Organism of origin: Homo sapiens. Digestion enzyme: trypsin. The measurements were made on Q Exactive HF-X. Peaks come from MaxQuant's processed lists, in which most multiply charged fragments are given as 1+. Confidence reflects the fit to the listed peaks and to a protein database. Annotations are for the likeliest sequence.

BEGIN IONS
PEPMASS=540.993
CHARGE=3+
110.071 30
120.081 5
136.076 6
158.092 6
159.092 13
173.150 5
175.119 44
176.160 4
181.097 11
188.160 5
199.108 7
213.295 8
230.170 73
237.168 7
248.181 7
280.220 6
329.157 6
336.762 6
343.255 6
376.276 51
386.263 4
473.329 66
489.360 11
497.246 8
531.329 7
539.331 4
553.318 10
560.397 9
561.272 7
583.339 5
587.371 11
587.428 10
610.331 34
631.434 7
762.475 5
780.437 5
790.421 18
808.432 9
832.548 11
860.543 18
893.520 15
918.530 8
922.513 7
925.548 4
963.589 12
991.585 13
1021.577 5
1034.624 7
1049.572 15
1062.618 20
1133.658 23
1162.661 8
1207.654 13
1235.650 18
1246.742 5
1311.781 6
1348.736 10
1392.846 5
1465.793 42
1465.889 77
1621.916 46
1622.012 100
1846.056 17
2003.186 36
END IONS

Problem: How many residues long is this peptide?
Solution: 13 residues.

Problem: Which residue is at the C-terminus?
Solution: Lysine, i.e. K.

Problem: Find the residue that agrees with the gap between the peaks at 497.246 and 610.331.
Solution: Gap 113.085: leucine or isoleucine (L/I), residue mass 113.084.

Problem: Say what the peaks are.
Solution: y1 +K(tmt) = 376.276, y2 +P = 473.329, y2^2 = 237.168, y3 +N = 587.371, b3 +GRD = 329.157, b5 +PA = 497.246, b6 +L = 610.331, b8 +PT = 808.432, b8-H2O = 790.421, a8 = 780.437, cleaved tag = 230.170

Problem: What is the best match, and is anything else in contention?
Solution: GRDPALPTLLNPK(tmt)
Probability correct: 0.99

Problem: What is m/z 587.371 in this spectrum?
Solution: For m/z 587.371, the assignment is y3: the last 3 residues (NPK), charge 1+.